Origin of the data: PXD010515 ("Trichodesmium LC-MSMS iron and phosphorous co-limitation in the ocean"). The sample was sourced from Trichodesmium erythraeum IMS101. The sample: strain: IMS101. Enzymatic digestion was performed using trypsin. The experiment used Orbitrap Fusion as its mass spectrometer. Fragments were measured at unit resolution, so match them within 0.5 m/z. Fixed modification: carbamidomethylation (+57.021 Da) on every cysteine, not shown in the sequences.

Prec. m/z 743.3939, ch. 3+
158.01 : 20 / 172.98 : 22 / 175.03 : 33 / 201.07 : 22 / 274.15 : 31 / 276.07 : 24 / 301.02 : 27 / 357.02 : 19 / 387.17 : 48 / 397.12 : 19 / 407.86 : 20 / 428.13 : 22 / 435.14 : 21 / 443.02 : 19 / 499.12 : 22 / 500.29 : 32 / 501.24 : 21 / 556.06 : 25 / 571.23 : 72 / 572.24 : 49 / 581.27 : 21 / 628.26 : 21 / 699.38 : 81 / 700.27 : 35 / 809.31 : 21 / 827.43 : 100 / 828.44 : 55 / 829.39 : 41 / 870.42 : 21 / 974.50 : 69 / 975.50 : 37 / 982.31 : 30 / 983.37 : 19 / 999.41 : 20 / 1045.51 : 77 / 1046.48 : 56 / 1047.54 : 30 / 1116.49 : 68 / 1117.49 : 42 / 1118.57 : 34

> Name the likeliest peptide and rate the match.
- GDQAENIEAAIAAFQQALLVR, high

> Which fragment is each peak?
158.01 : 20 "y1-NH3" / 172.98 : 22 "b2" / 175.03 : 33 "y1" / 201.07 : 22 "none" / 274.15 : 31 "y2" / 276.07 : 24 "none" / 301.02 : 27 "b3" / 357.02 : 19 "none" / 387.17 : 48 "y3" / 397.12 : 19 "none" / 407.86 : 20 "none" / 428.13 : 22 "none" / 435.14 : 21 "none" / 443.02 : 19 "none" / 499.12 : 22 "none" / 500.29 : 32 "y4" / 501.24 : 21 "none" / 556.06 : 25 "none" / 571.23 : 72 "y5" / 572.24 : 49 "none" / 581.27 : 21 "none" / 628.26 : 21 "b13^2" / 699.38 : 81 "y6" / 700.27 : 35 "y6 isotope" / 809.31 : 21 "none" / 827.43 : 100 "y7" / 828.44 : 55 "y7 isotope" / 829.39 : 41 "none" / 870.42 : 21 "none" / 974.50 : 69 "y8" / 975.50 : 37 "y8 isotope" / 982.31 : 30 "none" / 983.37 : 19 "none" / 999.41 : 20 "b10" / 1045.51 : 77 "y9" / 1046.48 : 56 "y9 isotope" / 1047.54 : 30 "none" / 1116.49 : 68 "y10" / 1117.49 : 42 "y10 isotope" / 1118.57 : 34 "none"

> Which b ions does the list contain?
b2, b3, b10 and b13.

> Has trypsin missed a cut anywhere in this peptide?
Count: 0.